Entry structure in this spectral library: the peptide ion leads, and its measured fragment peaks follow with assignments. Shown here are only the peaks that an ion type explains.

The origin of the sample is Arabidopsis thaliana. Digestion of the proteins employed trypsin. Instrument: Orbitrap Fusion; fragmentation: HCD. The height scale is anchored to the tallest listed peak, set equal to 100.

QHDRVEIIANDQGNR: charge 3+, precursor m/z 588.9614
175.12 (rel. 7) "y(1)"
248.11 (rel. 4) "b(2)-H2O"
249.10 (rel. 6) "b(2)-NH3"
260.12 (rel. 4) "b(4)-H2O^2"
260.62 (rel. 5) "b(4)-NH3^2"
310.15 (rel. 4) "b(5)-NH3^2"
346.18 (rel. 16) "y(3)"
374.18 (rel. 41) "b(6)-H2O^2"
374.67 (rel. 48) "b(6)-NH3^2"
383.18 (rel. 13) "b(6)^2"
430.72 (rel. 32) "b(7)-H2O^2"
431.22 (rel. 24) "b(7)-NH3^2"
439.73 (rel. 15) "b(7)^2"
456.23 (rel. 5) "y(4)-H2O"
457.21 (rel. 11) "y(4)-NH3"
474.24 (rel. 53) "y(4)"
487.26 (rel. 17) "b(8)-H2O^2"
496.27 (rel. 6) "b(8)^2"
520.22 (rel. 5) "b(4)-NH3"
522.78 (rel. 9) "b(9)-H2O^2"
546.27 (rel. 4) "y(14)^3"
579.80 (rel. 4) "b(10)-H2O^2"
582.96 (rel. 55) "prec-H2O^3"
619.29 (rel. 5) "b(5)-NH3"
637.31 (rel. 9) "b(11)-H2O^2"
686.28 (rel. 11) "y(6)-NH3"
692.87 (rel. 6) "y(12)^2"
703.31 (rel. 67) "y(6)"
741.87 (rel. 4) "y(13)-NH3^2"
747.35 (rel. 13) "b(6)-H2O"
748.34 (rel. 56) "b(6)-NH3"
750.38 (rel. 26) "y(13)^2"
757.32 (rel. 18) "y(7)-NH3"
765.36 (rel. 30) "b(6)"
774.35 (rel. 100) "y(7)"
818.91 (rel. 10) "y(14)^2"
850.45 (rel. 4) "a(7)"
860.43 (rel. 15) "b(7)-H2O"
861.42 (rel. 51) "b(7)-NH3"
870.40 (rel. 6) "y(8)-NH3"
878.44 (rel. 30) "b(7)"
887.43 (rel. 31) "y(8)"
963.53 (rel. 4) "a(8)"
974.50 (rel. 10) "b(8)-NH3"
991.53 (rel. 6) "b(8)"
1000.51 (rel. 8) "y(9)"
1045.54 (rel. 4) "b(9)-NH3"
Match confidence: 99%